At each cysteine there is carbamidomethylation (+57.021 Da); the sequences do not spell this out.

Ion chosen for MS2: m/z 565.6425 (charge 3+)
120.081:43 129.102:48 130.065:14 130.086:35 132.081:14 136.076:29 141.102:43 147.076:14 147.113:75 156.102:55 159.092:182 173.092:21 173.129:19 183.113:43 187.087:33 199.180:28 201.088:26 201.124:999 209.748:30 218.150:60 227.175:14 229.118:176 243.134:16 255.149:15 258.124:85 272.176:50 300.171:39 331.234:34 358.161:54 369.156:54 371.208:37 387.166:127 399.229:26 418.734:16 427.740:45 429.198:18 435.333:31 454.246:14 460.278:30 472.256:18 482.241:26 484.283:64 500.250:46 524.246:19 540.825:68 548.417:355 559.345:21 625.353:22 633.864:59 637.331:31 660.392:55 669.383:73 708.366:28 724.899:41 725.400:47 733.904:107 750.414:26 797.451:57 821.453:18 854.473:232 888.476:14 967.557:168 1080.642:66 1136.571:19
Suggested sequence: DIEAWLIGHTVELAK
Estimated confidence: confident, 99%
Precursor mass error: +1.0 ppm | Backbone bonds with an ion: 13 of 14 | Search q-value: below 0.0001 | From protein: Glutamine amidotransferase (H16_A1917, Q0KAF3) | Protein positions: 185-199 | Organism: Cupriavidus necator | Stretches of unproven order: D1-I2
Fragment matches: 129.10 = y1-H2O, 130.09 = y1-NH3, 147.11 = y1, 159.09 = Imm-W, 173.09 = int. EA-CO, 199.18 = int. LI-CO, 201.09 = int. EA, 201.12 = a2, 218.15 = y2, 227.18 = int. LI, 229.12 = b2, 243.13 = int. IE, 258.12 = int. AW, 272.18 = int. WL-CO, 300.17 = int. WL, 331.23 = y3, 358.16 = b3, 369.16 = int. EAW-H2O, 371.21 = int. AWL, 387.17 = int. EAW, 399.23 = y7²⁺, 418.73 = y8-H2O²⁺, 427.74 = y8²⁺, 429.20 = b4, 460.28 = y4, 484.28 = y9²⁺, 500.25 = int. IEAW, 540.83 = y10²⁺, 559.35 = y5, 625.35 = y11-NH3²⁺, 633.86 = y11²⁺, 660.39 = y6, 669.38 = y12²⁺, 724.90 = y13-H2O²⁺, 725.40 = y13-H2O²⁺ M+1, 733.90 = y13²⁺, 797.45 = y7, 854.47 = y8, 967.56 = y9, 1080.64 = y10, 1136.57 = b10

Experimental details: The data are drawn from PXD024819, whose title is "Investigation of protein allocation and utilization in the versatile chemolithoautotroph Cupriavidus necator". The sample was obtained from Cupriavidus necator H16. Sample conditions: strain: H16 (DSM 428); genome: GCA_000009285.2; material: whole cells; setting: chemostat steady state; medium: minimal medium, ammonium limitation (fructose carbon source); dilution rate: 0.20 per hour. Proteins were digested with trypsin. The peptide ions were fragmented by HCD; the mass spectrometer was Q Exactive HF.